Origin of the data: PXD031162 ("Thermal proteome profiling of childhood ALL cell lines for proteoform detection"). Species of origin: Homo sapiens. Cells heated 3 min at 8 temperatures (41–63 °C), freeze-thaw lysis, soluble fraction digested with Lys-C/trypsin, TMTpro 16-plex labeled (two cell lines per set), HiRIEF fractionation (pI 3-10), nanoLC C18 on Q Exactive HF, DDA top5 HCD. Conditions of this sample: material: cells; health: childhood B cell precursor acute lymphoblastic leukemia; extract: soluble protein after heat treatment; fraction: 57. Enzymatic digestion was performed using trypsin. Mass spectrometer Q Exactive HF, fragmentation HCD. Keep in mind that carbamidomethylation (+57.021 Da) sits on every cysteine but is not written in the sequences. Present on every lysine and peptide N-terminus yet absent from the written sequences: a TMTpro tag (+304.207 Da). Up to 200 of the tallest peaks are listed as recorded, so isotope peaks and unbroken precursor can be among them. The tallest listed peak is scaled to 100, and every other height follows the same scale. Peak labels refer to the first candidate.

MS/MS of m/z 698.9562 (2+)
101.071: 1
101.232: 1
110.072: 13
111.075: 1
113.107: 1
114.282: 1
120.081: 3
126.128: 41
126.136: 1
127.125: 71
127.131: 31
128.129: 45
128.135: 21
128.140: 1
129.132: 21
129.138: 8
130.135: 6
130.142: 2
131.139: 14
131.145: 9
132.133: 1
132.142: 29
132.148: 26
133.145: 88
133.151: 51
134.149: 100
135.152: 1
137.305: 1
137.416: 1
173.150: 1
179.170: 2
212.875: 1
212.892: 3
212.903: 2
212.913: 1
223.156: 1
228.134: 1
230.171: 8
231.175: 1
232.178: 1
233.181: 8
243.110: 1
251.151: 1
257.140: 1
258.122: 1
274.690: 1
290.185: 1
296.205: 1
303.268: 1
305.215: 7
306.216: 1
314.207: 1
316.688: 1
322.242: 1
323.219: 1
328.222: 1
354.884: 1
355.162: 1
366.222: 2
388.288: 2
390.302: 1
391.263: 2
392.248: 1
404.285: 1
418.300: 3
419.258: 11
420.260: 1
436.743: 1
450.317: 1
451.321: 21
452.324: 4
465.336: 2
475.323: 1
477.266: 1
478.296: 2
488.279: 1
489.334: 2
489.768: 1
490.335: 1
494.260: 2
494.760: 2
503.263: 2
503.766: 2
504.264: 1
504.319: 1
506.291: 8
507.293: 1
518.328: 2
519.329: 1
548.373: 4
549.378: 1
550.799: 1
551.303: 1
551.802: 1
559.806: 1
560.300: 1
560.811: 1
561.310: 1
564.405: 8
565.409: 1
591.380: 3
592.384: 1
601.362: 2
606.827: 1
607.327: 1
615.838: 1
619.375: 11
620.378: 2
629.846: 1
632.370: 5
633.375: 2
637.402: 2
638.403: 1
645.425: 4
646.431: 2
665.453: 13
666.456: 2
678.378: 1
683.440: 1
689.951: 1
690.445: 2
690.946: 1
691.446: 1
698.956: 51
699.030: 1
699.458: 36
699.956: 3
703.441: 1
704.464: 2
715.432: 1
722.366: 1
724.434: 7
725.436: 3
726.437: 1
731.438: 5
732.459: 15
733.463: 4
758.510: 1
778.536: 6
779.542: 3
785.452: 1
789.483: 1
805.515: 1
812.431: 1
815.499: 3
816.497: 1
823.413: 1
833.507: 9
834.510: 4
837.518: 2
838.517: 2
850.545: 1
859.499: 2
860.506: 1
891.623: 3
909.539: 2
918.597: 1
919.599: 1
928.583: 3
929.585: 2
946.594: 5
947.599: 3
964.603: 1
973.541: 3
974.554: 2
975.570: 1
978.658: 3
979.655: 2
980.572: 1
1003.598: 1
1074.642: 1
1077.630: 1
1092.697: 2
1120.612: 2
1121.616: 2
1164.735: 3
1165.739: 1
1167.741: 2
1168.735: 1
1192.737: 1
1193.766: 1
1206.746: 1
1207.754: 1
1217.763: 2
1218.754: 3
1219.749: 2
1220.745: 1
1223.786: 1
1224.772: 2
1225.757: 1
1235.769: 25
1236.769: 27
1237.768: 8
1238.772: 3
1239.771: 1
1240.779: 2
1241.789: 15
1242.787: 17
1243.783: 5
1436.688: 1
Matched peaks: y1 at 451.32, y2 at 564.41, y3 at 665.45, y4 at 778.54, y5 at 891.62, y6 at 978.66, b1 at 419.26, b2 at 506.29, b3 at 619.38, b4 at 732.46, b5 at 833.51, b6 at 946.59, b2-H2O at 488.28, b3-H2O at 601.36, b4-NH3 at 715.43, b5-H2O at 815.50, b6-H2O at 928.58, a1 at 391.26, a2 at 478.30, a3 at 591.38, a4 at 704.46, a5 at 805.52, a6 at 918.60, p-H2O++ at 689.95, p-NH3++ at 690.45, p++ at 698.96, internal SLL at 314.21, internal LLT at 328.22, cleaved tag at 305.22, reporter ion at 126.13, reporter ion at 126.14, reporter ion at 127.13, reporter ion at 127.13, reporter ion at 128.13, reporter ion at 128.14, reporter ion at 128.14, reporter ion at 129.13, reporter ion at 129.14, reporter ion at 130.14, reporter ion at 130.14, reporter ion at 131.14, reporter ion at 131.15, reporter ion at 132.13, reporter ion at 132.14, reporter ion at 132.15, reporter ion at 133.15, reporter ion at 133.15, reporter ion at 134.15, reporter ion at 135.15, cleaved tag 13C at 306.22, b1 13C at 420.26, y1 13C at 452.32, b2 13C at 507.29, y2 13C at 565.41, a3 13C at 592.38, b3 13C at 620.38, y3 13C at 666.46, p-NH3++ 13C at 690.95, p-NH3++ 13C2 at 691.45, p++ 13C at 699.46, p++ 13C2 at 699.96, b4 13C at 733.46, y4 13C at 779.54, b5-H2O 13C at 816.50, b5 13C at 834.51, a6 13C at 919.60, b6-H2O 13C at 929.59, b6 13C at 947.60, y6 13C at 979.66
Hits:
#1 NSLLTIK: very likely
#2 NSLLTLK: long shot
Mass alone cannot separate the I and L versions.
Monoisotopic mass: 1395.8946 Da | Explained intensity: 74% | Residues whose order the peaks leave open: none